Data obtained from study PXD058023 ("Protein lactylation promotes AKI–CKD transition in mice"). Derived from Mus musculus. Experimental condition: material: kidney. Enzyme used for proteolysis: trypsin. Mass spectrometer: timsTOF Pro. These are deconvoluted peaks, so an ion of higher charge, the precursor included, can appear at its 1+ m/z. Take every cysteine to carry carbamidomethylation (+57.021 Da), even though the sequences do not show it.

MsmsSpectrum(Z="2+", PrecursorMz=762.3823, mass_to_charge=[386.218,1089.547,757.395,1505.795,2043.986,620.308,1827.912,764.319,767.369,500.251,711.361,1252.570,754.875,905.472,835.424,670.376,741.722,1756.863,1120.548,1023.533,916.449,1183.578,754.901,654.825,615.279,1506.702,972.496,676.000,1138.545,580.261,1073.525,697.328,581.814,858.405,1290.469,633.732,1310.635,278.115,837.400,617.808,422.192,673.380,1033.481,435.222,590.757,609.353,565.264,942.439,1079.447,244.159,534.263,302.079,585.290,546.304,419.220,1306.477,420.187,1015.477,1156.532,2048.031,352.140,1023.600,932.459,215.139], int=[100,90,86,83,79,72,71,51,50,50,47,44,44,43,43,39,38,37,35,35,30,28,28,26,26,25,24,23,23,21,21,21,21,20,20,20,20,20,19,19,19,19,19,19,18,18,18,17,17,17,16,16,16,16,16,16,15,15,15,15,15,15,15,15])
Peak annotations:
y4	386.218
y11	1089.547
y8	757.395
b5	620.308
b6	767.369
y5	500.251
y7	670.376
b10-18	1120.548
b10	1138.545
y12-18^2+	617.808
b3	435.222
internal GQFS	420.187
y10-17	1015.477
Shortlist:
- GK[hydroxyisobutyryl]YGQFSGLNPGGR - 0.40
- none of these - 0.60
Neutral mass: 1522.750 Da